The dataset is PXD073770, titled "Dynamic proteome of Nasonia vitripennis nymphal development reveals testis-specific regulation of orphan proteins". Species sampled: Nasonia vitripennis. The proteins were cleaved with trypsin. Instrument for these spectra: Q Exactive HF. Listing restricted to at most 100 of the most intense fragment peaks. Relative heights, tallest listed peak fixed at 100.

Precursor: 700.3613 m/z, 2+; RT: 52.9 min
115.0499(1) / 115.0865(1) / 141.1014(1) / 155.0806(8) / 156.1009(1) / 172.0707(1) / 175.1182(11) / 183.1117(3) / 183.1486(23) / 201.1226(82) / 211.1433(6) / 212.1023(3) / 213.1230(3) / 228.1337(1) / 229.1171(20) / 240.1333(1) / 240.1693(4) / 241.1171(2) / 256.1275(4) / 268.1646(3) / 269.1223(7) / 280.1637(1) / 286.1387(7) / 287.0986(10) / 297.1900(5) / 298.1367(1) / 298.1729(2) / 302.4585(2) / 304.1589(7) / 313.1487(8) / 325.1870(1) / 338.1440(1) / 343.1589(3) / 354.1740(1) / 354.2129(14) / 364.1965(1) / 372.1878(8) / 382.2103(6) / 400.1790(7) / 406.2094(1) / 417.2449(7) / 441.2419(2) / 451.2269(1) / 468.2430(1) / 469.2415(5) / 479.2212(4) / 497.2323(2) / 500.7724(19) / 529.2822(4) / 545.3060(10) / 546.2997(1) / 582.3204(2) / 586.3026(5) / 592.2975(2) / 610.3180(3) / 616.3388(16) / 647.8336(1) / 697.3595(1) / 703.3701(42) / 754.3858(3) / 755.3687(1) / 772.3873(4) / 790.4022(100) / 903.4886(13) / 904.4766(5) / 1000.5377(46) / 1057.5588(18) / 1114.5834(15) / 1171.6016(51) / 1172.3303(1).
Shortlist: {"DIGGGPISSAQLER": "confident, 99%"}
PTMs: none
Formula: C58H98N18O22
Bond coverage: 12 of 13
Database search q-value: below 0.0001
Measured neutral mass: 1398.708 Da
Stretches of unproven order: D1-I2
Fragment matches: 115.05 int(GG) | 155.08 int(GP) | 172.07 int(GGG) | 175.12 y1 | 183.15 int(PI-CO) | 201.12 a2 | 211.14 int(PI) | 212.10 int(GGP) | 228.13 int(IGG) | 229.12 b2 | 268.16 int(GPI) | 269.12 int(GGGP) | 280.16 int(PIS-H2O) | 286.14 b3 | 298.17 int(PIS) | 304.16 y2 | 325.19 int(GGPI) | 343.16 b4 | 372.19 a5 | 400.18 b5 | 417.24 y3 | 469.24 a6 | 479.22 b6-H2O | 497.23 b6 | 500.77 y9++ | 529.28 y10++ | 545.31 y4 | 582.32 a7 | 586.30 y12++ | 610.32 b7 | 616.34 y5 | 703.37 y6 | 772.39 y7-H2O | 790.40 y7 | 903.49 y8 | 1000.54 y9 | 1057.56 y10 | 1114.58 y11 | 1171.60 y12